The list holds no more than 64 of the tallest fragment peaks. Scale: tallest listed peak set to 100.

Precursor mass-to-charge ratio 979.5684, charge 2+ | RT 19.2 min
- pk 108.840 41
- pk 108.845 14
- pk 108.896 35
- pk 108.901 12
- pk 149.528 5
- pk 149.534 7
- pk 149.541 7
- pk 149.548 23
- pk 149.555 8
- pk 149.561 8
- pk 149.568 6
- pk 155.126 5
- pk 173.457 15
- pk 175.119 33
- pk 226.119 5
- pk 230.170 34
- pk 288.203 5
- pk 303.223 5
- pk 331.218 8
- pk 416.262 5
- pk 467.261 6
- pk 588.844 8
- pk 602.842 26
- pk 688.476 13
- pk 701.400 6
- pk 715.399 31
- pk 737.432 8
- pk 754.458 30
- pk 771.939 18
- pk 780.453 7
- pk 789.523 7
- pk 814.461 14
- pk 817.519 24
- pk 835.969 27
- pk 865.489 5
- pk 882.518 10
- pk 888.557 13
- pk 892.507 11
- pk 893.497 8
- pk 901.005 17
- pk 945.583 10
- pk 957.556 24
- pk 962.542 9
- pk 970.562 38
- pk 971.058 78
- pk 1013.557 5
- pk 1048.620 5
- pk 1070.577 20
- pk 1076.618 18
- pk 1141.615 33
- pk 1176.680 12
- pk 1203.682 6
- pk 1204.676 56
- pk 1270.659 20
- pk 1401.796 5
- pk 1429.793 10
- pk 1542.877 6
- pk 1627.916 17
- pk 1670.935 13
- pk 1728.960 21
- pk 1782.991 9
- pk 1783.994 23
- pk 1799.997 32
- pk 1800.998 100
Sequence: (+229.16)-TK(+229.16)EAGMQPQLQIR [secure]
Formula: C79[13C]8H150N22[15N]2O24S
Monoisotopic mass: 1957.1185 Da
Precursor error: +1.9 ppm
Intensity explained: 60%
Cleavages seen: 11 of 12
Taxon: Homo sapiens
Observed mass: 1957.122 Da
Residues whose order the peaks leave open: P8-Q9
Fragment ions:
  175.119 y1
  226.119 int(QP)
  230.170 cleaved tag
  288.203 y2
  303.223 a1
  331.218 b1
  416.262 y3
  467.261 int(QPQL)
  602.842 b7^2+
  688.476 b2
  715.399 b9^2+
  737.432 y6-NH3
  754.458 y6
  771.939 b10^2+
  789.523 a3
  814.461 y12^2+
  817.519 b3
  835.969 b11^2+
  865.489 y7-NH3
  882.518 y7
  888.557 b4
  892.507 b12^2+
  945.583 b5
  970.562 precursor-H2O^2+
  971.058 precursor-NH3^2+
  1013.557 y8
  1048.620 a6
  1070.577 y9
  1076.618 b6
  1141.615 y10
  1176.680 a7
  1204.676 b7
  1270.659 y11
  1401.796 a9
  1429.793 b9
  1542.877 b10
  1627.916 y12
  1670.935 b11

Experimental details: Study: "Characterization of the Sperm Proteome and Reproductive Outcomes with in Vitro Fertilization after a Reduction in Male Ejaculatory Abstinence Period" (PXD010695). Organism: Homo sapiens. Sperm proteins digested with trypsin; label-free LC-MS/MS proteomics and analysis of lysine modifications (trimethyl, butyryl, propionyl, malonyl). Conditions of this sample: material: sperm from semen; clinical group: normal. Cleaved with trypsin. Fragmentation: HCD; instrument: Orbitrap Fusion.